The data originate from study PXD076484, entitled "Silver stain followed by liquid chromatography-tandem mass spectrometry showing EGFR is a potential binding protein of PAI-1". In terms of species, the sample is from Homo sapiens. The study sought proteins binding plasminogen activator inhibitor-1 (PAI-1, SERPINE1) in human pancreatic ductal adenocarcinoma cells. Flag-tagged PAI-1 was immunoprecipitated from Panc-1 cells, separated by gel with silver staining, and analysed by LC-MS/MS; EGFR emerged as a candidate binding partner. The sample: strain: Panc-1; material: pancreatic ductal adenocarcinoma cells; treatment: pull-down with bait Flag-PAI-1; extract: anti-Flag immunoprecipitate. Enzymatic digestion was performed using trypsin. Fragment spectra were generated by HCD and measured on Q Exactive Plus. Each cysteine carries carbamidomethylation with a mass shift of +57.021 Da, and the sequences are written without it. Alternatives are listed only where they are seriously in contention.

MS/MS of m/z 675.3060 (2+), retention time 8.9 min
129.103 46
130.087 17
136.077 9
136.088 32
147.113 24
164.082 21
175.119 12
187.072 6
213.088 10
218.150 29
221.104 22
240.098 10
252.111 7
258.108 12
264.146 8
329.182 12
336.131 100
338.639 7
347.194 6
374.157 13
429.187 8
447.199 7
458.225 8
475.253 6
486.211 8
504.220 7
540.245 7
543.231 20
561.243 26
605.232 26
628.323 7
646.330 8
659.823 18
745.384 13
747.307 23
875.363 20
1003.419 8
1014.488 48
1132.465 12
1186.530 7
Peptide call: [+26.0157]-HGDPGDAAQQEAK, probability 0.85
Modified residues: an acetaldehyde adduct on the N-terminus; Calculated monoisotopic mass: 1348.6008 Da; Mass error: -2.5 ppm; Explained intensity: 79%; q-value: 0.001; Protein: Programmed cell death protein 5 (PDCD5, O14737); Taxon: Homo sapiens; Observed mass: 1348.597 Da
Interpreted peaks: 147.113 y1 +K, 218.150 y2 +A, 347.194 y3 +E, 475.253 y4 +Q, 745.384 y7 +AAQ, 1014.488 y10 +PGD, 1186.530 y12 +GD, 164.082 b1 +[+26.0157]-H, 221.104 b2 +G, 336.131 b3 +D, 605.232 b6 +PGD, 338.639 b7²⁺ +A, 747.307 b8 +A, 374.157 b8²⁺, 875.363 b9 +Q, 1003.419 b10 +Q, 1132.465 b11 +E, 129.103 y1-H2O, 130.087 y1-NH3, 329.182 y3-H2O, 458.225 y4-NH3, 136.088 a1, 187.072 int. DA, 213.088 int. DP, 240.098 int. QE-H2O, 258.108 int. QE, 540.245 int. PGDAAQ